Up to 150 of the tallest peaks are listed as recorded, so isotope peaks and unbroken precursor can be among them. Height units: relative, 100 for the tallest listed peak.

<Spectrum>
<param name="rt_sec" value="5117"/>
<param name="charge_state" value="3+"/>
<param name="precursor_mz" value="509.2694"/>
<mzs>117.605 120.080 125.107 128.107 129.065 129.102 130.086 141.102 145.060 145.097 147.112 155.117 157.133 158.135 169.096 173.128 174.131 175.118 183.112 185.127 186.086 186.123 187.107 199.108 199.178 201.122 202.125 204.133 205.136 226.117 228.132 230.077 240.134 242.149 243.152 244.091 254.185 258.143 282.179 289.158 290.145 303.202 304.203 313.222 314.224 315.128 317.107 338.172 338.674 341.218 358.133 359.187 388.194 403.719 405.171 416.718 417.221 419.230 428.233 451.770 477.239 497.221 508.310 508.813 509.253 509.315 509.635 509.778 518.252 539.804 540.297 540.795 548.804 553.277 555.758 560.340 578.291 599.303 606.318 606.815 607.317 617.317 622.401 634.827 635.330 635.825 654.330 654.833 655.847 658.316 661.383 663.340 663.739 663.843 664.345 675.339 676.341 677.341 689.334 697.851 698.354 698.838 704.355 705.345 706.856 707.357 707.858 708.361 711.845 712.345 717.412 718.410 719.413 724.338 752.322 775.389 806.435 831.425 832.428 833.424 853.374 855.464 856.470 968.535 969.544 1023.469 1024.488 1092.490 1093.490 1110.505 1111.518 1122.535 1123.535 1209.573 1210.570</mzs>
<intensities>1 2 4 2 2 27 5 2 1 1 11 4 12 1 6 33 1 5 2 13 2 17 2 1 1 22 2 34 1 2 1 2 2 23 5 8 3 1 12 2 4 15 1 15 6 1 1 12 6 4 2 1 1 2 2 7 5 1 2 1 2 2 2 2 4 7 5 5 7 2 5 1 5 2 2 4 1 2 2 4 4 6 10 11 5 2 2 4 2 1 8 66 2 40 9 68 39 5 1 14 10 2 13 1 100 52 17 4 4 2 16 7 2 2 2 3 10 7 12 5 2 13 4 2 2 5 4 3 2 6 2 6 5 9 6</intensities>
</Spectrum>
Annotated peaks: 147.112 -> y1, 204.133 -> y2, 303.202 -> y3, 560.340 -> y6, 661.383 -> y7, 855.464 -> y8, 428.233 -> y8++, 968.535 -> y9, 548.804 -> y10++, 606.318 -> y11++, 634.827 -> y12++, 663.340 -> y13++, 706.856 -> y14++, 201.122 -> b2, 258.143 -> b3, 1023.469 -> b10, 129.102 -> y1-H2O, 130.086 -> y1-NH3, 186.123 -> y2-H2O, 187.107 -> y2-NH3, 419.230 -> y8-H2O++, 539.804 -> y10-H2O++, 540.297 -> y10-NH3++, 654.330 -> y13-H2O++, 654.833 -> y13-NH3++, 697.851 -> y14-H2O++, 183.112 -> b2-H2O, 240.134 -> b3-H2O, 173.128 -> a2, 145.060 -> internal-SG, 230.077 -> internal-GGD, 242.149 -> internal-QL, 244.091 -> internal-DQ, 317.107 -> internal-SGGD, 358.133 -> internal-GGDQ, 174.131 -> a2 13C, 202.125 -> b2 13C, 205.136 -> y2 13C, 243.152 -> internal-QL 13C, 304.203 -> y3 13C, 540.795 -> y10-NH3++ 13C, 635.330 -> y12++ 13C, 663.843 -> y13++ 13C, 664.345 -> y13++ 13C2, 698.354 -> y14-H2O++ 13C, 707.357 -> y14++ 13C, 707.858 -> y14++ 13C2, 708.361 -> y14++ 13C3, 856.470 -> y8 13C, 969.544 -> y9 13C
Ranking:
1. LSGGDQLH(+57.02)TGTVVGK, probability 0.90
Mods: carbamidomethylation on H8; Error: -2.1 ppm; Matched intensity: 57%; Bonds covered: 13 of 14; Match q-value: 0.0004

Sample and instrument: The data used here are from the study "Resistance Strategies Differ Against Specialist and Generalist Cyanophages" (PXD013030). Sample details: organism: Synechococcus; treatment: cyanophage infection. Proteolytic enzyme: trypsin. The peptide ions were fragmented by HCD; the mass spectrometer was Q Exactive.